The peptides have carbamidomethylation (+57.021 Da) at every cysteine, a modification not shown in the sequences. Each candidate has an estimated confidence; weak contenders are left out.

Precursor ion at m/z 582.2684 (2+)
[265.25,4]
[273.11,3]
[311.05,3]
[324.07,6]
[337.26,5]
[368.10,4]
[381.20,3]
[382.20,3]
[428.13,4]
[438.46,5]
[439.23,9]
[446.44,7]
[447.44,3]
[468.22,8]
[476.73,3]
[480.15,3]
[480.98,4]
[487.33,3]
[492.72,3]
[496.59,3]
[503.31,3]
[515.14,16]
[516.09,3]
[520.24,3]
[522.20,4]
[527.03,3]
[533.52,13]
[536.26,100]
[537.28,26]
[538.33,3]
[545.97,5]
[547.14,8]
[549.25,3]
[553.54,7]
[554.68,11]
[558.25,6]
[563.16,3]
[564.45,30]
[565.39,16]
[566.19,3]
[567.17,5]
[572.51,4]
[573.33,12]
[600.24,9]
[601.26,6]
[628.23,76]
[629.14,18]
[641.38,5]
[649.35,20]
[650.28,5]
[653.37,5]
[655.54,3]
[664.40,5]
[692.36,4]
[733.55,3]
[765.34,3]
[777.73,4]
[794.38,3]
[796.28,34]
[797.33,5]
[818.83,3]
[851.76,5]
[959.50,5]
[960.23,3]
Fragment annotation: 368.10 [b3]; 439.23 [y3]; 515.14 [b4]; 516.09 [b4 isotope]; 533.52 [parent-98^2]; 536.26 [y4]; 537.28 [y4 isotope]; 573.33 [parent-18^2]; 600.24 [a5]; 628.23 [b5]; 629.14 [b5 isotope]; 649.35 [y5]; 650.28 [y5 isotope]; 794.38 [b7-98]; 796.28 [y6]; 797.33 [y6 isotope]; 959.50 [y7]
Interpretation: GFYFLPS[Phospho]PR
Certainty: confident
Modified residues: phosphorylation on S7
Chemical formula: C54H75N12O15P
Calculated mass: 1162.5212 Da
Mass error: +0.9 ppm
Cleavages seen: 5 of 8
Precursor neutral mass: 1162.522 Da
Order not shown by the fragments: G1-F2, S7-R9

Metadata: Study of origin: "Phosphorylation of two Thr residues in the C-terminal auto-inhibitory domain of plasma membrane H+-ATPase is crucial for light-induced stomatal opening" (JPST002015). Material from Arabidopsis thaliana was analysed. Enzyme used for proteolysis: trypsin. Data were collected on LTQ Orbitrap. MS2 resolution: low (0.5 m/z tolerance).